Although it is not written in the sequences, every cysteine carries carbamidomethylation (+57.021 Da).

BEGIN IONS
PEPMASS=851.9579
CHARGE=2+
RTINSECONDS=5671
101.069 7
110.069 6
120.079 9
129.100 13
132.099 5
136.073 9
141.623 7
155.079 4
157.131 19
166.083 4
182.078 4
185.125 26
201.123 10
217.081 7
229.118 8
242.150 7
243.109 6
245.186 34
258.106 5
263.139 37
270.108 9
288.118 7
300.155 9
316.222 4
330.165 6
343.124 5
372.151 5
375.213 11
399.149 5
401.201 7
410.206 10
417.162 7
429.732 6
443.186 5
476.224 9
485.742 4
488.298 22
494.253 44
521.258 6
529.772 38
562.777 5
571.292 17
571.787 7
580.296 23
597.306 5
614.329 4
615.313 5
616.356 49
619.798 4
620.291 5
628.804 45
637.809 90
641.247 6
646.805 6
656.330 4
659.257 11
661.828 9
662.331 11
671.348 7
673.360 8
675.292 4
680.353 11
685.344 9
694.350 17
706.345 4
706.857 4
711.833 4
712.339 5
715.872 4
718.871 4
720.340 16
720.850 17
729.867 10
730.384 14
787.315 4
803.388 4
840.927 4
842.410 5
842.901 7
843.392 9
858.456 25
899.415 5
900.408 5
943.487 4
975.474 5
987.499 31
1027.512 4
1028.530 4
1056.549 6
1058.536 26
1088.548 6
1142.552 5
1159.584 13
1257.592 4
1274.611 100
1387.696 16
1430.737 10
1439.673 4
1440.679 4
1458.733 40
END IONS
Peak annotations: 245.186 (y(2) +LL), 316.222 (y(3) +A), 375.213 (b(3) +RAF), 488.298 (b(4) +L), 616.356 (b(5) +Q), 858.456 (b(8) +GGQ), 429.732 (b(8)(2+)), 987.499 (b(9) +E), 494.253 (b(9)(2+)), 1058.536 (b(10) +A), 529.772 (b(10)(2+)), 1159.584 (b(11) +T), 580.296 (b(11)(2+)), 1274.611 (b(12) +D), 637.809 (b(12)(2+)), 1387.696 (b(13) +I), 694.350 (b(13)(2+)), 1458.733 (b(14) +A), 729.867 (b(14)(2+)), 485.742 (b(9)-NH3(2+)), 521.258 (b(10)-NH3(2+)), 1142.552 (b(11)-NH3), 571.292 (b(11)-H2O(2+)), 571.787 (b(11)-NH3(2+)), 1257.592 (b(12)-NH3), 628.804 (b(12)-H2O(2+)), 685.344 (b(13)-H2O(2+)), 1430.737 (a(14)), 201.123 (int DI-CO), 217.081 (int TD), 229.118 (int DI), 242.150 (int LQ), 243.109 (int QGG), 258.106 (int QE), 270.108 (int ATD-H2O), 288.118 (int ATD), 300.155 (int DIA), 330.165 (int TDI), 372.151 (int GGQE), 401.201 (int ATDI), 417.162 (int EATD), 120.079 (imm F)
Top candidate: RAFLQGGQEATDIALL - very high
Chemical formula: C75H123N21O24; Intensity explained: 65%; From protein: Dynactin subunit 1 (DCTN1, Q14203); Organism: Homo sapiens; Observed mass: 1701.901 Da

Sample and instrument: Sample: Homo sapiens. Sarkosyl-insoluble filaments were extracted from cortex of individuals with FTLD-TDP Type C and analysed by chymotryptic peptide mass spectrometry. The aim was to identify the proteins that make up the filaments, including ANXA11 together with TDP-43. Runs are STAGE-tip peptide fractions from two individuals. Conditions of this sample: material: prefrontal cortex, sarkosyl-insoluble filament extract; clinical group: FTLD-TDP type C; extract: sarkosyl-insoluble, chymotrypsin digest; fraction: 4. Cleaved with chymotrypsin. Acquisition: HCD on Q Exactive Plus.